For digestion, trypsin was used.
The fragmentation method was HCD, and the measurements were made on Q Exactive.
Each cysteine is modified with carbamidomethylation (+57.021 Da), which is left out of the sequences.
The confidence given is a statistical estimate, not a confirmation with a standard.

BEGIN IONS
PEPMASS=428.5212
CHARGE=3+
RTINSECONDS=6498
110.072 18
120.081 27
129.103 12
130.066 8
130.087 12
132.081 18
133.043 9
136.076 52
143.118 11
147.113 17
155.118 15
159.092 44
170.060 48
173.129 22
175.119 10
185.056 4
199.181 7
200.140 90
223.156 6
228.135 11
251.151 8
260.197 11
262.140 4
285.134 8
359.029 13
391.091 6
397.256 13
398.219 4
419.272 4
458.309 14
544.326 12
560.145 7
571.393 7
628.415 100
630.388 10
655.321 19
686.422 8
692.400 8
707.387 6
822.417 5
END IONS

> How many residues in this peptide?
Its length is 9 residues.

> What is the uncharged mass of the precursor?
Multiplying (m/z − 1.00728) by 3 gives a neutral mass of 1282.542 Da.

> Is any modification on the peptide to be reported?
No, none.

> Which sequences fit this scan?
WCDDYFHIK (prob. 0.99)

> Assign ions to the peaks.
  147.113 y1
  260.197 y2
  397.256 y3
  544.326 y4
  707.387 y5
  822.417 y6
  129.103 y1-H2O
  130.087 y1-NH3
  391.091 internal CDD
  398.219 internal FHI
  110.072 imm(H)
  120.081 imm(F)
  133.043 imm(C(cam))
  136.076 imm(Y)
  159.092 imm(W)

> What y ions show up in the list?
y1, y2, y3, y4, y5 and y6.

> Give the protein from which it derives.
Oxygen-dependent coproporphyrinogen-III oxidase, chloroplastic (LOC123144728, A0A3B6QHK8, Triticum aestivum), residues 211 to 219 (shared; other genes: 1).